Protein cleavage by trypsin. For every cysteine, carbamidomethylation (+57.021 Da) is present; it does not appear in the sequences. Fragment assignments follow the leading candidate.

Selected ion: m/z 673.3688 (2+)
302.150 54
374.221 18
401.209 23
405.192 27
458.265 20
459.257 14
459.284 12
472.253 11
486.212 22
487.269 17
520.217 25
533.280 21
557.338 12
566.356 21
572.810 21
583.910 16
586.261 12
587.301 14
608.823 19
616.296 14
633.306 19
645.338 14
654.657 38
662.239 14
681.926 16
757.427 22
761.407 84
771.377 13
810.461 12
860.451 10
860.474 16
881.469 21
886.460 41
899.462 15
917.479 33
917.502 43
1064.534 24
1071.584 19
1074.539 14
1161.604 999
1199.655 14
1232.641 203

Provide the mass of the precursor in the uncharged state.
Taking the proton mass 1.00728 off the m/z and then multiplying by 2 gives 1344.723 Da.

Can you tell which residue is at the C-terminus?
K, lysine.

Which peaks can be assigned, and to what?
405.19 y3 +EEK, 520.22 y4 +D, 633.31 y5 +L, 761.41 y6 +K, 860.47 y7 +V, 917.50 y8 +G, 459.26 y8^2, 1161.60 y10 +PF, 1232.64 y11 +A, 302.15 PFG internal

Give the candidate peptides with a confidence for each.
LAPFGVKLDEEK
Est. probability: 99%

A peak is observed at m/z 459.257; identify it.
m/z 459.257, ion y8^2, the last 8 residues (GVKLDEEK), charge 2+.